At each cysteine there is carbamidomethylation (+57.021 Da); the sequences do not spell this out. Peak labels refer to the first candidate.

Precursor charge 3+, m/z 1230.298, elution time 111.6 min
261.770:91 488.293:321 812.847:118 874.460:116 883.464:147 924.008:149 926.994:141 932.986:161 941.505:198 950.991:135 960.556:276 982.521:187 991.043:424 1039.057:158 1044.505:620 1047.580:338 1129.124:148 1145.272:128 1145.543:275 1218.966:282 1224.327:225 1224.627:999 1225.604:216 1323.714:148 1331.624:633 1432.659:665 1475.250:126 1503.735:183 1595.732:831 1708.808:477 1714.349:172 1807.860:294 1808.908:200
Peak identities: 488.293 [y4], 1044.505 [y9], 1145.543 [y10], 1331.624 [y12], 1432.659 [y13], 1595.732 [y14], 1708.808 [y15], 1807.860 [y16], 1224.627 [y22++], 941.505 [b18++], 991.043 [b19++], 1047.580 [b20++], 1129.124 [b21++], 883.464 [b17-NH3++], 932.986 [b18-NH3++], 982.521 [b19-NH3++], 1039.057 [b20-NH3++]
Potential peptides:
#1 QIGKQEGGPFKAPTIETVVLYTGETPSEQDQGKR (confidence 90%)
Mods: none; Formula: C161H258N44O55; Calculated mass: 3687.8744 Da; Matched intensity: 72%; Cleavages seen: 9 of 33; Precursor neutral mass: 3687.872 Da

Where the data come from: The study's record names Homo sapiens and Mus musculus. The proteins underwent trypsin digestion. For these measurements the instrument was Q Exactive.